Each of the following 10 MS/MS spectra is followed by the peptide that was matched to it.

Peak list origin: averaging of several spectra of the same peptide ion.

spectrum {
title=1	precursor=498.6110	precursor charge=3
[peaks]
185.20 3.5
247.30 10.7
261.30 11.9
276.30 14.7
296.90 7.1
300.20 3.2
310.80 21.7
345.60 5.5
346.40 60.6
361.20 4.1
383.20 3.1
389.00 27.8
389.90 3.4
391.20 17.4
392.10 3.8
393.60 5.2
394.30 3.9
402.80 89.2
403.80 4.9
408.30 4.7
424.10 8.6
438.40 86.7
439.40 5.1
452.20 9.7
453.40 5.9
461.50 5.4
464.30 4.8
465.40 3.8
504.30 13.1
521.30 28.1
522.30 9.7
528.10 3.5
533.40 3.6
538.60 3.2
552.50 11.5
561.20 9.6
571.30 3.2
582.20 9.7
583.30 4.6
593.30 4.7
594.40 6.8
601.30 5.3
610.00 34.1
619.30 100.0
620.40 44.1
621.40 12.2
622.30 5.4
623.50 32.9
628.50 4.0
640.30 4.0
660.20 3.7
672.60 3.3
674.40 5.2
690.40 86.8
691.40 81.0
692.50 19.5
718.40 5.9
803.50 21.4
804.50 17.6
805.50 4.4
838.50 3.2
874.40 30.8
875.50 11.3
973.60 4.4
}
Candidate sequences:
* RHNIVAIADIDTR, probability 99%
Chemical formula: C63H108N22O20; Monoisotopic mass: 1492.8110 Da; Matched intensity: 52%; Residues whose order the peaks leave open: R1-N3, T12-R13
Interpreted peaks:
y5 619.30
y6 690.40
b8^2 438.40
b6^2 346.40
b11^2 610.00
y8 874.40
b4 521.30
b5^2 310.80
y7 803.50
y3 391.20
y2 276.30
y4 504.30
b4^2 261.30
b10^2 552.50
b4 M+1 522.30
y6^2 345.60
b6-NH3 674.40
b3 408.30
y3 M+1 392.10

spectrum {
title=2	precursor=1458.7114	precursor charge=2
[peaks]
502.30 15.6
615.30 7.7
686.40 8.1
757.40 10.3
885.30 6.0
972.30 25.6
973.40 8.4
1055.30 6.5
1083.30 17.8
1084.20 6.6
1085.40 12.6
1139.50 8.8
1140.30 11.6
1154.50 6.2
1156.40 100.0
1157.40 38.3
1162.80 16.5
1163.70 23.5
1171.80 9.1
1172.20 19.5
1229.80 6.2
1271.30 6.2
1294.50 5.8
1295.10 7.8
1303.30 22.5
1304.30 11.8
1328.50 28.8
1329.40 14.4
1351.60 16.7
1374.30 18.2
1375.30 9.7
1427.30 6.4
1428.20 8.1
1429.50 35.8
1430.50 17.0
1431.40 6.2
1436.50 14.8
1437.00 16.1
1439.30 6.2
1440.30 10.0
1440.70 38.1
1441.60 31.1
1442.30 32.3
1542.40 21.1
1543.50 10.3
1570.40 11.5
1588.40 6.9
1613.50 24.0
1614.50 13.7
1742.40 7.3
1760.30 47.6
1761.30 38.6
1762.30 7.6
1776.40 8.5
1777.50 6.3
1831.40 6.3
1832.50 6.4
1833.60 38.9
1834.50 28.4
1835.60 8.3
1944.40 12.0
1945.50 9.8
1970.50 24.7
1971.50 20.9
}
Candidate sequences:
* TLLMDEQDHGYALTGDALSQAAIAAANR, probability 99%
Chemical formula: C123H198N36O44S; Monoisotopic mass: 2915.4083 Da; Matched intensity: 70%; Residues whose order the peaks leave open: T1-L2, E6-H9, I23-R28
Interpreted peaks:
y12 1156.40
b16 1760.30
y19 1833.60
b16 M+1 1761.30
y12 M+1 1157.40
y15 1429.50
y14 1328.50
y19 M+1 1834.50
y10 972.30
y17 1613.50
b11 1303.30
y16 1542.40
y23^2 1172.20
b12 1374.30
b9 1083.30
y15 M+1 1430.50
y26^2 1351.60
y23-H2O^2 1162.80
y14 M+1 1329.40
y17 M+1 1614.50
y11 1085.40
b11 M+1 1304.30
b10 1140.30
b14-H2O 1570.40
y8 757.40
y16 M+1 1543.50
b12 M+1 1375.30
y12-NH3 1139.50
y10 M+1 973.40
y7 686.40
y25^2 1295.10
y6 615.30
b16-H2O 1742.40
b14 1588.40
b9 M+1 1084.20
a9 1055.30
b17 M+1 1832.50
b17 1831.40
y24^2 1229.80
y13 1271.30
y9 885.30

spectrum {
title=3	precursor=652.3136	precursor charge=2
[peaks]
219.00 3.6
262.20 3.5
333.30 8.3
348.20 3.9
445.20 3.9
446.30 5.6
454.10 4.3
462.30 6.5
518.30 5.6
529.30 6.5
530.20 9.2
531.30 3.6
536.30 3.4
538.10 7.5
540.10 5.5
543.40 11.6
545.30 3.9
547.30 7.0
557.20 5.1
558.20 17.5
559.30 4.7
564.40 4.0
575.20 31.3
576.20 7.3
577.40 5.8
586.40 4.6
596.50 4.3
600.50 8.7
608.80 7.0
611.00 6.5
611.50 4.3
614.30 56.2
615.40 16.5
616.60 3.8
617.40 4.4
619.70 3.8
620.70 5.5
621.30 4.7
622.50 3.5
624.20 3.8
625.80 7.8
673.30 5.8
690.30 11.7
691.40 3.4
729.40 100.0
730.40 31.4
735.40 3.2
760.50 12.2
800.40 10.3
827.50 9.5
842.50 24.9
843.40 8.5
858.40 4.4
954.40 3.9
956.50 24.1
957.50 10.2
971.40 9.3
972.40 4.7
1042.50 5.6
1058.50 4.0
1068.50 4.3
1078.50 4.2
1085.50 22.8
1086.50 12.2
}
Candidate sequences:
* SMENIDPALADK, probability 99%
Chemical formula: C54H90N14O21S; Monoisotopic mass: 1302.6126 Da; Matched intensity: 74%; Residues whose order the peaks leave open: P7-A8, D11-K12
Interpreted peaks:
y7 729.40
y6 614.30
y7 M+1 730.40
b5 575.20
y8 842.50
y9 956.50
y10 1085.50
b5-NH3 558.20
y6 M+1 615.40
y10 M+1 1086.50
b6 690.30
y10^2 543.40
y9 M+1 957.50
b9 971.40
y8 M+1 843.40
y3 333.30
b5 M+1 576.20
y11^2 608.80
a5 547.30
b4 462.30
b6-NH3 673.30
y4 446.30
b10 1042.50
b5-H2O 557.20
b9 M+1 972.40
b5-NH3 M+1 559.30
b8 858.40
y10-NH3 1068.50
b4-NH3 445.20
b9-NH3 954.40
b3 348.20
b2 219.00
y2 262.20
b6 M+1 691.40

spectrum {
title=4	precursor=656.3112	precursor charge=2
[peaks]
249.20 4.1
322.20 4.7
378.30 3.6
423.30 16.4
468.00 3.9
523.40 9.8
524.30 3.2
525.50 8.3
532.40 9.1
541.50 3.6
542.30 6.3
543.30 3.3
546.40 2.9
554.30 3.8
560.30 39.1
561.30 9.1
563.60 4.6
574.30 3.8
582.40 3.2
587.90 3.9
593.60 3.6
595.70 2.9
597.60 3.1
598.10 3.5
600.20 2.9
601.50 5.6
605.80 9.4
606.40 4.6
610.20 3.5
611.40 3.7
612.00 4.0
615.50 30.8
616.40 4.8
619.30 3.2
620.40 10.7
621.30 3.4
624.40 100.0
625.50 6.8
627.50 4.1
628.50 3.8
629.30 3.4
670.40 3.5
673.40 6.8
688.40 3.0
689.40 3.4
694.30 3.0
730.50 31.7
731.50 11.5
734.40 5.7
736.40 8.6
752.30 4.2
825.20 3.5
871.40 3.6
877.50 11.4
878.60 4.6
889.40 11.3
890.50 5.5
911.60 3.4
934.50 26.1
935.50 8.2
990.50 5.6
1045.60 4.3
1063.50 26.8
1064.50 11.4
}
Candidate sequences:
* TM[+15.9949]EGFGIHTFR, probability 99%
Chemical formula: C58H86N16O17S; Monoisotopic mass: 1310.6078 Da; Matched intensity: 51%; Residues whose order the peaks leave open: F10-R11
Interpreted peaks:
y4 560.30
y6 730.50
y9 1063.50
y8 934.50
y3 423.30
y6 M+1 731.50
y7 877.50
y9 M+1 1064.50
b8 889.40
y9-H2O^2 523.40
y10^2 605.80
y4 M+1 561.30
y9^2 532.40
y8 M+1 935.50
y5 673.40
y4-H2O 542.30
b7-H2O 734.40
b9 990.50
b8 M+1 890.50
y2 322.20
y7 M+1 878.60
y9-H2O 1045.60
b7 752.30
b2 249.20
b8-H2O 871.40
b3 378.30

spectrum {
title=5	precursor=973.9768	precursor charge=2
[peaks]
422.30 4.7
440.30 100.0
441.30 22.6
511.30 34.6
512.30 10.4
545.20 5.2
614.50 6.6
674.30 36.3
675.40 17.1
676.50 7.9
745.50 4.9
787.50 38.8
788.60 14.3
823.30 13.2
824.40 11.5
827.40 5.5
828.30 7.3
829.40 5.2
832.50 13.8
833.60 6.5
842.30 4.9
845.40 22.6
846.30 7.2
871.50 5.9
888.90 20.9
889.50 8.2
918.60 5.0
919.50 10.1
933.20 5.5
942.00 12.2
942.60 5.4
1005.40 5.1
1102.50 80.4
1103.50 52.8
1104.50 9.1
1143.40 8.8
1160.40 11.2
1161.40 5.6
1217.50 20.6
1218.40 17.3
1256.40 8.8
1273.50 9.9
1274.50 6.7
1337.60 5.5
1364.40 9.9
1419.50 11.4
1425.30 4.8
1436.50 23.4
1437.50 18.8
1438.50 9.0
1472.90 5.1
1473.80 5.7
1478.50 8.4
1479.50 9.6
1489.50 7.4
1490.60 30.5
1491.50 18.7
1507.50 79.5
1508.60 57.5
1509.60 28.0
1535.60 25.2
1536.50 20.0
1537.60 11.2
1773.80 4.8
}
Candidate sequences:
* VALQGNM[+15.9949]DPSMLYAPPAR, probability 99%
Chemical formula: C84H135N23O26S2; Monoisotopic mass: 1945.9390 Da; Matched intensity: 81%; Residues whose order the peaks leave open: V1-A2, P15-R18
Interpreted peaks:
y4 440.30
y10 1102.50
b14 1507.50
b14 M+1 1508.60
y10 M+1 1103.50
y7 787.50
y6 674.30
y5 511.30
b14-NH3 1490.60
y14 1535.60
b13 1436.50
b8 845.40
y16^2 888.90
y11 1217.50
y14 M+1 1536.50
b13 M+1 1437.50
b14-NH3 M+1 1491.50
y11 M+1 1218.40
y6 M+1 675.40
y7 M+1 788.60
y15^2 832.50
y15-H2O^2 823.30
b13-NH3 1419.50
b11 1160.40
y5 M+1 512.30
y12 1364.40
b12 1273.50
b11-NH3 1143.40
b12-NH3 1256.40
y13 1478.50
b14-H2O 1489.50
b8-NH3 828.30
b8 M+1 846.30
b12 M+1 1274.50
b11 M+1 1161.40
b8-H2O 827.40
b9 942.60
y9 1005.40
y8 918.60
y4-H2O 422.30

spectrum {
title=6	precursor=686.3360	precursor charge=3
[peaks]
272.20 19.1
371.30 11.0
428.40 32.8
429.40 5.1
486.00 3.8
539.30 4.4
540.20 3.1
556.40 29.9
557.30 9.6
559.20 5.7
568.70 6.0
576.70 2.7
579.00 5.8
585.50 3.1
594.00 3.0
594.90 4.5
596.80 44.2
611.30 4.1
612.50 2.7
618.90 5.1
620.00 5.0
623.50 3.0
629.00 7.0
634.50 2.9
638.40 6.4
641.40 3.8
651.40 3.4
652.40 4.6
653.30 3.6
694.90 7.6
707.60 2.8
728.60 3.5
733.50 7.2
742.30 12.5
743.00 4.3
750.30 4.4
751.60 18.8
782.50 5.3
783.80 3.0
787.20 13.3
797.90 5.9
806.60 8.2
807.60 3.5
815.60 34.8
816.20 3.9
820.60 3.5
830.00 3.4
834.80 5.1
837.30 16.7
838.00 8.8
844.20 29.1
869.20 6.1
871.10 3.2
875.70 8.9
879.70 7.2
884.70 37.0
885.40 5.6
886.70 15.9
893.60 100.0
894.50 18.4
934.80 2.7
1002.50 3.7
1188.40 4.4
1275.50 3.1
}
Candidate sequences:
* STDYRDTYDASLLQGVPR, probability 99%
Chemical formula: C88H137N25O32; Monoisotopic mass: 2055.9861 Da; Matched intensity: 60%; Residues whose order the peaks leave open: S1-Y8, P17-R18
Interpreted peaks:
b16^2 893.60
b16-H2O^2 884.70
b14^2 815.60
y4 428.40
y5 556.40
b15^2 844.20
y2 272.20
b13^2 751.60
y14-H2O^2 787.20
b13-H2O^2 742.30
y3 371.30
y5 M+1 557.30
b14-H2O^2 806.60
b12^2 694.90
b11^2 638.40
b9^2 559.20
y7 782.50
y4 M+1 429.40
b10^2 594.90
y5-NH3 539.30
b8 1002.50
b11 1275.50

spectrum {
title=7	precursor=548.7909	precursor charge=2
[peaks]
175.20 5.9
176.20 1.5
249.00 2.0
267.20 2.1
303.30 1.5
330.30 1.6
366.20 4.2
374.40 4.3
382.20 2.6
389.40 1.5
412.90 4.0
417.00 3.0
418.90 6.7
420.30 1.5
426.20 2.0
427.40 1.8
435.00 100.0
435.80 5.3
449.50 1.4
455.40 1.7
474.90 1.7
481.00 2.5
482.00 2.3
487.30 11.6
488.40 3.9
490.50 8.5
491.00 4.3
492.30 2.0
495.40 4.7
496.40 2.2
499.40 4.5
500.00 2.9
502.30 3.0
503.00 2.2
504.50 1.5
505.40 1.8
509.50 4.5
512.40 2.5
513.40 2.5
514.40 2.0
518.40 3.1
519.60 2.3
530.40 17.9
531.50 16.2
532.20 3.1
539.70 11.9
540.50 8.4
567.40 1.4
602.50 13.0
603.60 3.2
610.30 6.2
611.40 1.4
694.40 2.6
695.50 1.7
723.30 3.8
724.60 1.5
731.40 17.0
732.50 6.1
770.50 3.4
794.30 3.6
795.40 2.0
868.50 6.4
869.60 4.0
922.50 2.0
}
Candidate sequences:
* VEHEDIAKR, probability 99%
Chemical formula: C46H77N15O16; Monoisotopic mass: 1095.5673 Da; Matched intensity: 61%; Residues whose order the peaks leave open: V1-E2
Interpreted peaks:
y7^2 435.00
y6 731.40
y5 602.50
prec-H2O^2 539.70
y4 487.30
y8-H2O^2 490.50
y7 868.50
b5 610.30
y6 M+1 732.50
y1 175.20
b4 495.40
y3 374.40
b3 366.20
y7 M+1 869.60
y4 M+1 488.40
b6 723.30
b7 794.30
y5 M+1 603.60
b8 922.50
b7 M+1 795.40
b5 M+1 611.40

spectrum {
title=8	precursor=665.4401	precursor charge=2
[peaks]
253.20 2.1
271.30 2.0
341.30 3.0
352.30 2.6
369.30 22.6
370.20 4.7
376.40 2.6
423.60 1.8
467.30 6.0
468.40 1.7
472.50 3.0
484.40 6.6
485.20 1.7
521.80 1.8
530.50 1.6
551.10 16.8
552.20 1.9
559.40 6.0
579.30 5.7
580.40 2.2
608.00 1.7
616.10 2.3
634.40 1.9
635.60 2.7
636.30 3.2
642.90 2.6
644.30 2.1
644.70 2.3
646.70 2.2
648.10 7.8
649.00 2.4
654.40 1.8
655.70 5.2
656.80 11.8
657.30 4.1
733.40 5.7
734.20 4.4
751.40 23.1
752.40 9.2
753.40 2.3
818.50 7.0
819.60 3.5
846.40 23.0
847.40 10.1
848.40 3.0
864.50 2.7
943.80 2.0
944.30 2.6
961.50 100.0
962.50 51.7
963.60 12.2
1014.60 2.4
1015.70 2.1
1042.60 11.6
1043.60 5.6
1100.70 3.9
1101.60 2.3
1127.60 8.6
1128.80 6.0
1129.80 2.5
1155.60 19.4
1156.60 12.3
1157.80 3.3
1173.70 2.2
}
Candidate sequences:
* VIRPLPGLPVIR, probability 99%
Chemical formula: C63H112N18O13; Monoisotopic mass: 1328.8656 Da; Matched intensity: 70%; Residues whose order the peaks leave open: V1-I2, P9-V10
Interpreted peaks:
y9 961.50
y9 M+1 962.50
y7 751.40
b8 846.40
b3 369.30
b11 1155.60
b11 M+1 1156.60
b10 1042.60
b8 M+1 847.40
y7 M+1 752.40
a11 1127.60
a8 818.50
y10^2 559.40
y4-NH3 467.30
b7 733.40
b10 M+1 1043.60
y10-NH3 1100.70
y6-H2O 636.30
a3 341.30
y8 864.50
b3-NH3 352.30
a10 1014.60
y10-NH3 M+1 1101.60
y6 654.40
y4-NH3 M+1 468.40

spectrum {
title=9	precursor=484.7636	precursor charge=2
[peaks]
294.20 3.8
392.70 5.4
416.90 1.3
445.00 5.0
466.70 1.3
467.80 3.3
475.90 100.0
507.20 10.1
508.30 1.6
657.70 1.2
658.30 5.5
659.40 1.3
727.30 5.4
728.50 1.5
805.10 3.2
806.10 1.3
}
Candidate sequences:
* QLGYNVFK, probability 90%
Chemical formula: C46H69N11O12; Monoisotopic mass: 967.5127 Da; Matched intensity: 88%; Residues whose order the peaks leave open: Q1-L2, G3-Y4, N5-V6, F7-K8
Interpreted peaks:
prec-H2O^2 475.90
y4 507.20
b6-NH3 658.30
y6 727.30
b4-NH3 445.00
y2 294.20
y4 M+1 508.30
b6-NH3 M+1 659.40

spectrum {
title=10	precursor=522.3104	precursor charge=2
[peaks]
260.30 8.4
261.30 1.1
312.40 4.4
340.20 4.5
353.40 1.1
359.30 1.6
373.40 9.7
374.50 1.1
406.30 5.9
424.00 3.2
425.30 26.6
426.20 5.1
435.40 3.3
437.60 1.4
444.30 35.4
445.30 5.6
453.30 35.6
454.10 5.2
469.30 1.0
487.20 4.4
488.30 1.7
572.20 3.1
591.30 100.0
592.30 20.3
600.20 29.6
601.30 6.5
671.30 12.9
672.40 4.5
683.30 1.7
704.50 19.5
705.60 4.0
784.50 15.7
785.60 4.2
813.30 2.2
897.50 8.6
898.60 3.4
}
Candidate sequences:
* Q[-17.0265]DIIFAILK, probability 99%
Chemical formula: C51H82N10O13; Monoisotopic mass: 1042.6063 Da; Matched intensity: 91%; Residues whose order the peaks leave open: Q1-I3
Interpreted peaks:
y5 591.30
b4 453.30
y4 444.30
b5 600.20
a4 425.30
y5 M+1 592.30
y6 704.50
b7 784.50
b6 671.30
y3 373.40
b8 897.50
y2 260.30
b5 M+1 601.30
y4 M+1 445.30
b4 M+1 454.10
b3 340.20
b6 M+1 672.40
b7 M+1 785.60
y6 M+1 705.60
b8 M+1 898.60
b4-H2O 435.40
y3 M+1 374.50

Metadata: Source organism: Escherichia coli. Fragmentation technique: CID. Fragment m/z values are accurate only to about 0.5.